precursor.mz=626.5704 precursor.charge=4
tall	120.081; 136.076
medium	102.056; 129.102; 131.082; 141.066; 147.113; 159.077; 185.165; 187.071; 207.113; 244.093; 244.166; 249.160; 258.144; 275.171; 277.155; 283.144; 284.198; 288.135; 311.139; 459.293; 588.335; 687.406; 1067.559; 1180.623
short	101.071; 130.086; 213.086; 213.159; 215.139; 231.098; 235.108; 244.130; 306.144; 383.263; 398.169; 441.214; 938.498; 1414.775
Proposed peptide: ASFYLYNTEEEIDKLVEALQK, probability 0.90
Formula: C114H175N25O38; Theoretical neutral mass: 2502.2530 Da; Bonds covered: 8 of 20; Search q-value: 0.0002; Protein: Cysteine desulfurase SufS (sufS, O32164); Species: Bacillus subtilis; Precursor neutral mass: 2502.252 Da; Residues the ladder does not order: A1-S2, Y4-E9, E10-L15, A18-L19
Marked peaks: {"y1": 147.113, "y2": 275.171, "y4": 459.293, "y5": 588.335, "y6": 687.406, "y12": 1414.775, "b2": 159.077, "b3": 306.144, "y1-18": 129.102, "y1-17": 130.086, "y2-17": 258.144, "b2-18": 141.066, "b3-18": 288.135, "a2": 131.082, "int LV-28": 185.165, "int SF-28": 207.113, "int TE-18": 213.086, "int LV": 213.159, "int TE": 231.098, "int SF": 235.108, "int DK": 244.130, "int YL-28": 249.160, "int YL": 277.155, "int FY-28": 283.144, "int FY": 311.139, "int SFY": 398.169, "Q immonium": 101.071, "E immonium": 102.056, "F immonium": 120.081, "Y immonium": 136.076}

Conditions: Organism of origin: Bacillus subtilis subsp. subtilis str. 168. Experimental condition: strain: 168. The protein sample was treated with trypsin for digestion. Tandem mass spectra were obtained on Q Exactive.